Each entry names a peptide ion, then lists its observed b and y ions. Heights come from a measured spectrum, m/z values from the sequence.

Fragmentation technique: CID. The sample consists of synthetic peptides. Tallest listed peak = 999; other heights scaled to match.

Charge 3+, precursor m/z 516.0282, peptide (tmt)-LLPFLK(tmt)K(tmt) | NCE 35
343.254 : 220 = b1 | 367.270 : 30 = y2^2+ | 376.276 : 70 = y1 |
423.812 : 60 = y3^2+ | 456.338 : 300 = b2 | 497.347 : 30 = y4^2+ |
545.873 : 999 = y5^2+ | 585.904 : 50 = b6^2+ | 602.415 : 480 = y6^2+ |
700.460 : 30 = b4 | 733.534 : 30 = y2 | 813.544 : 10 = b5 |
846.618 : 20 = y3 | 1090.739 : 20 = y5

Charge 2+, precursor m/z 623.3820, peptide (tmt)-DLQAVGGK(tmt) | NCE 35
345.197 : 519 = b1 | 376.276 : 90 = y1 | 433.297 : 150 = y2 |
458.281 : 320 = b2 | 490.319 : 999 = y3 | 586.340 : 649 = b3 |
589.387 : 539 = y4 | 657.377 : 619 = b4 | 660.424 : 509 = y5 |
756.445 : 589 = b5 | 788.483 : 270 = y6 | 813.467 : 100 = b6 |
870.488 : 60 = b7 | 901.567 : 350 = y7

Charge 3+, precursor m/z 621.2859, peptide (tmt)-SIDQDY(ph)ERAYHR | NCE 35
175.119 : 30 = y1 | 312.178 : 50 = y2 | 317.202 : 40 = b1 |
351.693 : 100 = y5^2+ | 416.215 : 30 = y6^2+ | 430.286 : 50 = b2 |
475.241 : 120 = y3 | 537.729 : 460 = y7^2+ | 545.313 : 579 = b3 |
546.278 : 250 = y4 | 595.243 : 999 = y8^2+ | 658.790 : 70 = b8^2+ |
659.272 : 120 = y9^2+ | 673.372 : 50 = b4 | 694.308 : 40 = b9^2+ |
702.379 : 20 = y5 | 716.786 : 50 = y10^2+ | 773.328 : 70 = y11^2+ |
775.840 : 160 = b10^2+ | 788.399 : 280 = b5 | 831.422 : 70 = y6 |
844.369 : 559 = b11^2+ | 1031.428 : 10 = b6 | 1160.471 : 20 = b7

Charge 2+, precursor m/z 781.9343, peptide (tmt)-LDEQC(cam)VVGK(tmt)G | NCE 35
343.254 : 240 = b1 | 344.731 : 80 = y5^2+ | 433.297 : 120 = y2 |
458.281 : 999 = b2 | 488.776 : 20 = y7^2+ | 490.319 : 769 = y3 |
587.324 : 400 = b3 | 589.387 : 490 = y4 | 610.811 : 30 = y9^2+ |
688.456 : 260 = y5 | 715.382 : 200 = b4 | 848.486 : 230 = y6 |
875.413 : 180 = b5 | 974.481 : 230 = b6 | 976.545 : 340 = y7 |
1073.550 : 240 = b7 | 1105.587 : 290 = y8 | 1130.571 : 40 = b8 |
1220.614 : 120 = y9

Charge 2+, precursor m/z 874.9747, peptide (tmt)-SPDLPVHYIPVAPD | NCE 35
302.135 : 50 = y3 | 317.202 : 10 = b1 | 488.277 : 230 = b7^2+ |
498.256 : 280 = y5 | 529.282 : 200 = b3 | 569.808 : 569 = b8^2+ |
611.340 : 60 = y6 | 626.350 : 999 = b9^2+ | 642.366 : 70 = b4 |
674.877 : 60 = b10^2+ | 716.877 : 10 = y13^2+ | 724.411 : 350 = b11^2+ |
759.930 : 829 = b12^2+ | 774.403 : 20 = y7 | 808.456 : 30 = b13^2+ |
838.487 : 110 = b6 | 911.462 : 20 = y8 | 975.546 : 70 = b7 |
1107.583 : 20 = y10 | 1138.609 : 110 = b8 | 1220.667 : 80 = y11 |
1251.693 : 639 = b9 | 1432.747 : 20 = y13 | 1447.815 : 20 = b11 |
1518.852 : 20 = b12

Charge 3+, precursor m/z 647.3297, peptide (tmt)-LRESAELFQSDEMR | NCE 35
250.181 : 20 = b2^2+ | 306.159 : 300 = y2 | 314.703 : 40 = b3^2+ |
343.254 : 40 = b1 | 358.219 : 30 = b4^2+ | 393.737 : 30 = b5^2+ |
435.202 : 220 = y3 | 456.698 : 20 = y7^2+ | 458.258 : 270 = b6^2+ |
499.355 : 20 = b2 | 513.240 : 30 = y8^2+ | 514.801 : 210 = b7^2+ |
550.229 : 50 = y4 | 577.761 : 30 = y9^2+ | 588.335 : 230 = b8^2+ |
628.398 : 130 = b3 | 637.261 : 370 = y5 | 652.364 : 90 = b9^2+ |
656.796 : 30 = y11^2+ | 695.880 : 90 = b10^2+ | 715.430 : 20 = b4 |
753.393 : 999 = b11^2+ | 765.320 : 180 = y6 | 786.467 : 50 = b5 |
799.367 : 50 = y13^2+ | 817.915 : 789 = b12^2+ | 883.435 : 180 = b13^2+ |
912.388 : 140 = y7 | 915.510 : 80 = b6 | 1025.472 : 60 = y8 |
1028.594 : 80 = b7 | 1175.662 : 50 = b8